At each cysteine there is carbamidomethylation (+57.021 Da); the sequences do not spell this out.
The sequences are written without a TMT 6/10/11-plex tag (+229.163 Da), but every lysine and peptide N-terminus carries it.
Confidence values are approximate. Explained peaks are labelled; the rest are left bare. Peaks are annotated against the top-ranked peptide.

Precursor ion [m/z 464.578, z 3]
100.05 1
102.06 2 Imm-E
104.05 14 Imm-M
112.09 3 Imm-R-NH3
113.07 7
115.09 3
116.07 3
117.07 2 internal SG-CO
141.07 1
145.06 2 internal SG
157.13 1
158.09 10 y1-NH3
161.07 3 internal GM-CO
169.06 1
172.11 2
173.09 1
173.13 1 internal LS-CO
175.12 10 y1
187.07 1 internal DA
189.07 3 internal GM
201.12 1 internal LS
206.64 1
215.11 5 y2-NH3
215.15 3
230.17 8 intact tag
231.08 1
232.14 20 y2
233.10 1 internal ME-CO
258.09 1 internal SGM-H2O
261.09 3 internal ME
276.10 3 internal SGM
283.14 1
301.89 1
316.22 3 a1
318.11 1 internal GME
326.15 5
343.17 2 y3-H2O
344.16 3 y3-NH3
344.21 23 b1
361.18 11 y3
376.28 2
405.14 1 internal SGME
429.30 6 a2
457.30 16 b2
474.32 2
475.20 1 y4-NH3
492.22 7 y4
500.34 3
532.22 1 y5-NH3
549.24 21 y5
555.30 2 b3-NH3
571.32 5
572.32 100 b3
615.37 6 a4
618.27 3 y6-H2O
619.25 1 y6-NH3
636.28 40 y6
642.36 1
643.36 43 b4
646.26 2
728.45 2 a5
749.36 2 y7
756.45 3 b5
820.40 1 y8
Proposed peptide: NIDALSGMEGR
Posterior probability: 0.99
Mods: only the fixed ones
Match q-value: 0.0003
Protein: Troponin I, cardiac muscle (Tnni3, P48787)
Observed mass: 1390.712 Da
Order not fixed by the main ion series: none

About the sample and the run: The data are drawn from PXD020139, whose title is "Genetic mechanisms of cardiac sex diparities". The sample derives from Mus musculus. Experimental condition: material: heart; mixed conditions: sexes and strains or genotypes in one TMT set; fraction: 3. Digestion enzyme: trypsin. The spectra come from Q Exactive HF, and fragmentation was by HCD.